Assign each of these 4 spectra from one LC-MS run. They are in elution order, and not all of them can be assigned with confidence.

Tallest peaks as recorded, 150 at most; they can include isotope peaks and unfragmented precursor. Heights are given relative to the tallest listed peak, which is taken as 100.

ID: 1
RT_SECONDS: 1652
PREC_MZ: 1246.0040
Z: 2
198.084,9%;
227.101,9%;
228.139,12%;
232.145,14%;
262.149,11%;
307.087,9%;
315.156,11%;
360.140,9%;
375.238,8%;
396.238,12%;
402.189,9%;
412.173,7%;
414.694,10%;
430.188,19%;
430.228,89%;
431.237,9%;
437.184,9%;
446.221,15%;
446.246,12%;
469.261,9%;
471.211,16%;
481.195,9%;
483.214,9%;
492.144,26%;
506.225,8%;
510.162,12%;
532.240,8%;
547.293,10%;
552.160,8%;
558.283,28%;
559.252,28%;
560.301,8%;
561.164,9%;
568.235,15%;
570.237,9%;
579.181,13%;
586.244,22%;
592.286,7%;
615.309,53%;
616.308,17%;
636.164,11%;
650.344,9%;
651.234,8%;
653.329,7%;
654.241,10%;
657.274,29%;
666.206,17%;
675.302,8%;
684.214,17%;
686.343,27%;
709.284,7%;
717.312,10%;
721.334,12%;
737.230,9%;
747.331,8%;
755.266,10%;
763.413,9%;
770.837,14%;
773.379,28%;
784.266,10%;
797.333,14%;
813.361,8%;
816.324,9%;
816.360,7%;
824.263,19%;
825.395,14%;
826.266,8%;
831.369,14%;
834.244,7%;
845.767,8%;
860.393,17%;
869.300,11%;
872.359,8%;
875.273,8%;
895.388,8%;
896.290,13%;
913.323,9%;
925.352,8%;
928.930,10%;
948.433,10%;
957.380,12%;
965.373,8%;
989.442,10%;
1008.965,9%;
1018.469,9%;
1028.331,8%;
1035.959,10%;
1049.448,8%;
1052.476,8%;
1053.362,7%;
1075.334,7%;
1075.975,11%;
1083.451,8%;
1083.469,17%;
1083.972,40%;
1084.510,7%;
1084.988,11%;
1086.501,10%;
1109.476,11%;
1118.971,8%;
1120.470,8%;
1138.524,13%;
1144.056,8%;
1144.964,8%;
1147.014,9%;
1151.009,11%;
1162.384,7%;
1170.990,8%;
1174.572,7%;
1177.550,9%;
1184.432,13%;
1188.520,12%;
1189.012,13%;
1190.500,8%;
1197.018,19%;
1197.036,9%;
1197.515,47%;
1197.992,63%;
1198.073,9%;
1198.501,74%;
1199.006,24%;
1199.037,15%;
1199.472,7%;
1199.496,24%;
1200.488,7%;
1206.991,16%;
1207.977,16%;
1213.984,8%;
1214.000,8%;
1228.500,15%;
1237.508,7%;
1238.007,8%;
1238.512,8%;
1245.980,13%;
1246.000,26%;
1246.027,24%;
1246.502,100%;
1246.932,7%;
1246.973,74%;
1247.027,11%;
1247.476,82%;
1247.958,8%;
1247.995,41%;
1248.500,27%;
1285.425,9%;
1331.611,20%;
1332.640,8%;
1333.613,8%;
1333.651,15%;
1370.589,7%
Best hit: TGS[Phospho]PSSSASAC[Carbamidomethyl]SPGGM[Oxidation]LSSAGGAPEGK (50%); or T[Phospho]GSPSSSASAC[Carbamidomethyl]SPGGM[Oxidation]LSSAGGAPEGK (30%)
Positional isomers that this scan does not fully resolve.
From protein: Zinc finger protein 503 (ZNF503, Q96F45)
Peak labels for the first candidate:
ion	m/z
y(4)	430.228
y(7)	615.309
p-H3PO4²⁺ M+1	1197.515
y(24)²⁺ M+1	1083.972
b(8)-H3PO4	657.274
y(9)	773.379
y(6)	558.283
internal PGGM[Oxidation]LS	559.252
y(8)	686.343
b(5)-H2O	492.144
p²⁺	1246.000
b(7)-H3PO4	586.244
y(15)	1331.611
b(9)-H2O	824.263
p-H3PO4²⁺	1197.018
internal PSSSA	430.188
y(7) M+1	616.308
b(7)	684.214
y(24)²⁺	1083.469
b(7)-H2O	666.206
y(10)	860.393
b(6)-H2O	579.181
b(5)	510.162
b(8)	755.266
b(10)	913.323
y(13)	1177.550
y(20)-H2O²⁺	895.388
p-NH3²⁺ M+2	1238.512
p-NH3²⁺ M+1	1238.007
p-CH4SO²⁺	1214.000
p-NH3²⁺	1237.508
y(18)-H2O²⁺	816.360
b(5)-H3PO4	412.173

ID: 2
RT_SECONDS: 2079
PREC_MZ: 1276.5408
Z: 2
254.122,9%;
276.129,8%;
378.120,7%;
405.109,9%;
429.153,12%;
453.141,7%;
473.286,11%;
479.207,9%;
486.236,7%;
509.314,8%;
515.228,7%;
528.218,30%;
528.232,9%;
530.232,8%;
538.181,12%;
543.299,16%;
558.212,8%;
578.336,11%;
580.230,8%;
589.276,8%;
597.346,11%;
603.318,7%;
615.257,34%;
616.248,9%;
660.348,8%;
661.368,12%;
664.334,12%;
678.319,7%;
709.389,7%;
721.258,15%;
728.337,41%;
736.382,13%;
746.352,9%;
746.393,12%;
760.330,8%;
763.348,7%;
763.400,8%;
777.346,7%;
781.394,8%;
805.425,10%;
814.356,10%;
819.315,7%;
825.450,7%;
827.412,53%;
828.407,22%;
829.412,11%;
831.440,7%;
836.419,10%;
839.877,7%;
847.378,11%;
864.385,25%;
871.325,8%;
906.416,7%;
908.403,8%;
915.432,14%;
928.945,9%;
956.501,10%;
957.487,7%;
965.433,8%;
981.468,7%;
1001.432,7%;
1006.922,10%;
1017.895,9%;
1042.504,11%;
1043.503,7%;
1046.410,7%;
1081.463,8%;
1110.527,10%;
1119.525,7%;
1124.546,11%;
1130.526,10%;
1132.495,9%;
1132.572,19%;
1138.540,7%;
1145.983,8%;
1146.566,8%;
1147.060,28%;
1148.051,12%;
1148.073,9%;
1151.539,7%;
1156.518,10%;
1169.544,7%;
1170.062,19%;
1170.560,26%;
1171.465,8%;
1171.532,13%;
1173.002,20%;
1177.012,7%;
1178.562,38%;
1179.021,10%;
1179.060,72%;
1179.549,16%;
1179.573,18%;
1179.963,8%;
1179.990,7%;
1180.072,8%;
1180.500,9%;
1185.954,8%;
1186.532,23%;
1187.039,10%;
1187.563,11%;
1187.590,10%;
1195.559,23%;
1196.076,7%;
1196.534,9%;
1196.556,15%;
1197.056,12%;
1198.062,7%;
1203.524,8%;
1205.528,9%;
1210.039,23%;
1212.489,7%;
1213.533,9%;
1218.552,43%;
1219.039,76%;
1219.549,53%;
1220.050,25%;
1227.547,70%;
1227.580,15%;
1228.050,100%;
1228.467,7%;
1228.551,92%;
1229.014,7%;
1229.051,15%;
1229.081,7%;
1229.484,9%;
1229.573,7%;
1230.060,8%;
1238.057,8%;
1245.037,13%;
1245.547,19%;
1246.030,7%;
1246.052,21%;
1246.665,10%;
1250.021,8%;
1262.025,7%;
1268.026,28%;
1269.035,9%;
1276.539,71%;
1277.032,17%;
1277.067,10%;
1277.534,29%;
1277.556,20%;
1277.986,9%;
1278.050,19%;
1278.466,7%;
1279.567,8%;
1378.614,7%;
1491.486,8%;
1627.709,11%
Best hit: HGSM[Oxidation]VSLVSGASGYS[Phospho]ATSTSS[Phospho]FKK (30%); or HGSM[Oxidation]VSLVSGASGYS[Phospho]ATSTS[Phospho]SFKK (25%); or HGSM[Oxidation]VSLVSGASGY[Phospho]SATSTSS[Phospho]FKK (10%); or HGSM[Oxidation]VSLVSGAS[Phospho]GYSATSTSS[Phospho]FKK (10%)
Positional isomers that this scan does not fully resolve.
Peak labels for the first candidate:
ion	m/z
p-H3PO4²⁺ M+1	1228.050
p-H3PO4²⁺ M+2	1228.551
p²⁺	1276.539
p-H3PO4²⁺	1227.547
b(8)	827.412
b(7)	728.337
b(6)	615.257
b(5)	528.218
p²⁺ M+2	1277.534
p-NH3²⁺	1268.026
y(7)	864.385
b(13)	1186.532
p²⁺ M+1	1277.032
p-H3PO4²⁺ M+3	1229.051
b(4)	429.153
y(5)-H3PO4	578.336
b(11)	1042.504
y(16)-H3PO4	1627.709
y(22)-H3PO4²⁺	1130.526
y(16)-H3PO4²⁺	814.356
a(3)	254.122
y(4)	589.276
y(6)-NH3	760.330
y(8)	965.433
b(11) M+1	1043.503
y(6)	777.346

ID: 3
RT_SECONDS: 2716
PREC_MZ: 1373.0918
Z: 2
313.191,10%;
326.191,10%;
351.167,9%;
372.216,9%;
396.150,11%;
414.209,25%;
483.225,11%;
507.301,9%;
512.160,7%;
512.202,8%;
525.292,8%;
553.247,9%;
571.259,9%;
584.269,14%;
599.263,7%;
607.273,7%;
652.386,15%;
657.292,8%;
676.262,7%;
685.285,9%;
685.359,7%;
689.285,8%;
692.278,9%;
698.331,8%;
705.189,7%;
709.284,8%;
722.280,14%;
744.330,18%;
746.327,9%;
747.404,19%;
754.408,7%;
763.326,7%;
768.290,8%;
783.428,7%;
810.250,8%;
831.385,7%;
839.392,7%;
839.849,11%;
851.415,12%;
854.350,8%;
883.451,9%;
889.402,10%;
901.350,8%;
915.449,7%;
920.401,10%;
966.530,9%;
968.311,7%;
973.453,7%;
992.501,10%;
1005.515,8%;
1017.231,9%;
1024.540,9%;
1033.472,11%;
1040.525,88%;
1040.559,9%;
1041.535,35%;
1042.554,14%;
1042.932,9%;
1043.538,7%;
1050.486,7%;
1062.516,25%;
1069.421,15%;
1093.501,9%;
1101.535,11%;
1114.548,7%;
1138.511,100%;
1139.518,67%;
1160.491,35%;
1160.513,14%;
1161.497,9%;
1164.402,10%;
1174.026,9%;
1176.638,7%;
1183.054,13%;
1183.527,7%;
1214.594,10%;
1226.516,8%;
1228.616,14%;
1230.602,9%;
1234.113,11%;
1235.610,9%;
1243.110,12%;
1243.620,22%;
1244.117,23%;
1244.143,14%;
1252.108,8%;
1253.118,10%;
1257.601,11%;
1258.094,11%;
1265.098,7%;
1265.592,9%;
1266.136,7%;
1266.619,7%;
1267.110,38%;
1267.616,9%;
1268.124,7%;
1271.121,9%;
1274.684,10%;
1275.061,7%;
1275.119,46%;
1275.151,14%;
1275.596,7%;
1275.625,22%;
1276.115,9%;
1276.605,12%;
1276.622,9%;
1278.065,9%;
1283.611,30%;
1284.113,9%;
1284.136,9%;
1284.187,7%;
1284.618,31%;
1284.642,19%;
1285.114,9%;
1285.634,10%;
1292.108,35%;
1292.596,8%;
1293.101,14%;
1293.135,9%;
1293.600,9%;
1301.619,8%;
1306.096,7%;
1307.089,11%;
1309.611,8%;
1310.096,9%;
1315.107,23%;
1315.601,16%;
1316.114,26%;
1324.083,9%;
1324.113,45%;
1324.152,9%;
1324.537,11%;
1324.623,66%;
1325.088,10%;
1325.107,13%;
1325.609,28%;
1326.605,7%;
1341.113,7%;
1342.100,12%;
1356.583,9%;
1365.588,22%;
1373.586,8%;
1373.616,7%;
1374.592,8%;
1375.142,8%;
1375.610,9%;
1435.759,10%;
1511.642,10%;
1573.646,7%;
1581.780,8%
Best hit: RQES[Phospho]SSS[Phospho]LEM[Oxidation]PSGVALEEGAHVLR (10%); or RQESSS[Phospho]S[Phospho]LEM[Oxidation]PSGVALEEGAHVLR (10%); or RQESSSS[Phospho]LEM[Oxidation]PS[Phospho]GVALEEGAHVLR (5%); or RQES[Phospho]SSSLEM[Oxidation]PS[Phospho]GVALEEGAHVLR (5%)
Positional isomers that this scan does not fully resolve.
Peak labels for the first candidate:
ion	m/z
p-H3PO4²⁺ M+1	1324.623
p-H3PO4²⁺	1324.113
b(3)	414.209
y(6)	652.386
b(4)-H3PO4	483.225
b(9)	1164.402
y(4)-NH3	507.301
b(6)-H3PO4	657.292
y(15)	1581.780
y(11)-NH3	1176.638

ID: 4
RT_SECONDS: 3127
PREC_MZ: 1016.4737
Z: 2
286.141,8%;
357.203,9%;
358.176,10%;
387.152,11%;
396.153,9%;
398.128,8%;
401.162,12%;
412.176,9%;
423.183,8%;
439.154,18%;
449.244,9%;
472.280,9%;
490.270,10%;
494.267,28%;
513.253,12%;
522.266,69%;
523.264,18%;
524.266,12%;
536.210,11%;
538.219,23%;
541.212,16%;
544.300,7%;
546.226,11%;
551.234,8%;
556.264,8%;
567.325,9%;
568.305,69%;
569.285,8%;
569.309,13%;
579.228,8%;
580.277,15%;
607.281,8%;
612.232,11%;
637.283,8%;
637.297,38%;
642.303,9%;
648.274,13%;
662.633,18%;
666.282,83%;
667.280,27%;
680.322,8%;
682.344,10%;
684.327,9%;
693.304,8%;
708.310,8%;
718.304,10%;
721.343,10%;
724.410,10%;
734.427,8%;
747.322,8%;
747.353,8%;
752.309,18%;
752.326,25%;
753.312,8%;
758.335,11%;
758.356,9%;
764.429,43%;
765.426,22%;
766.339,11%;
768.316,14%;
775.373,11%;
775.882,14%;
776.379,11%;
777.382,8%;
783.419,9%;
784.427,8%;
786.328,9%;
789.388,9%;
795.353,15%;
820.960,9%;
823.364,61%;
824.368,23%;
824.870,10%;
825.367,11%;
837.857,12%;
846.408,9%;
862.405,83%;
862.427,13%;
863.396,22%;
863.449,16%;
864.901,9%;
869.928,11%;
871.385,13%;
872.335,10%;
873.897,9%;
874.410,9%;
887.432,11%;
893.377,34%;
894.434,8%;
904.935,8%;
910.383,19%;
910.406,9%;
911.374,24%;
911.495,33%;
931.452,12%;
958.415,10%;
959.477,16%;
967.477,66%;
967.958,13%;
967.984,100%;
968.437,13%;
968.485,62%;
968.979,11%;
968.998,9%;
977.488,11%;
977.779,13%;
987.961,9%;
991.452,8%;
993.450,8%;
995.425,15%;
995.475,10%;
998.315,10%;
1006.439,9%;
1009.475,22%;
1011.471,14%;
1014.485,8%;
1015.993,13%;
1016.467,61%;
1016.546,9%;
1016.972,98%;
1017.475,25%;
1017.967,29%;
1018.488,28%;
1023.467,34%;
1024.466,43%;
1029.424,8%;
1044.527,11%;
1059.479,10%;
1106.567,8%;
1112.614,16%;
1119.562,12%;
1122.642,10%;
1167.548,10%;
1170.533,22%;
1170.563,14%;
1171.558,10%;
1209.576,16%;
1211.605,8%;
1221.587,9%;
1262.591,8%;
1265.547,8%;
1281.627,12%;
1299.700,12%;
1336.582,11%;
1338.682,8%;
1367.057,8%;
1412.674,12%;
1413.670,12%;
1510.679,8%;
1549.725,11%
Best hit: GDLVHDDASIFPVPSAS[Phospho]PK (80%); or GDLVHDDASIFPVPS[Phospho]ASPK (15%)
Positional isomers that this scan does not fully resolve.
From protein: Fer-1-like protein 6 (FER1L6, Q2WGJ9)
Peak labels for the first candidate:
ion	m/z
p-H3PO4²⁺ M+1	967.984
p²⁺ M+1	1016.972
y(8)	862.405
y(6)	666.282
y(6)-H3PO4	568.305
b(5)	522.266
p-H3PO4²⁺	967.477
p-H3PO4²⁺ M+2	968.485
p²⁺	1016.467
b(8)	823.364
b(10) M+1	1024.466
y(8)-H3PO4	764.429
b(6)	637.297
b(10)	1023.467
y(9)-H3PO4	911.495
y(6) M+1	667.280
b(7)	752.326
p²⁺ M+2	1017.475
b(8) M+1	824.368
y(8)-H3PO4 M+1	765.426
y(9)	1009.475
b(11)	1170.533
b(9)	910.383
b(5) M+1	523.264
internal HDDA	439.154
y(11)	1209.576
b(15)²⁺	775.882
y(6)-H2O	648.274
y(6)-H3PO4 M+1	569.309
b(5) M+2	524.266
y(15)-H3PO4²⁺	775.373
b(8) M+2	825.367
b(15)²⁺ M+1	776.379
p-H3PO4²⁺ M+3	968.979
a(10)	995.475
y(18)²⁺	987.961
y(16)-H2O²⁺	864.901
y(16)²⁺	873.897
b(3)	286.141
y(7)-H2O	747.353
y(14)	1510.679
y(14)-NH3²⁺	747.322
y(12)-H2O	1262.591
b(18)-H3PO4²⁺	894.434
y(9)-H2O	991.452

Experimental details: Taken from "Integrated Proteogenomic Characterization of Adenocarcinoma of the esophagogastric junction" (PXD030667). The sample was prepared from Homo sapiens. Protein cleavage by trypsin. What were the spectra measured on? autoflex.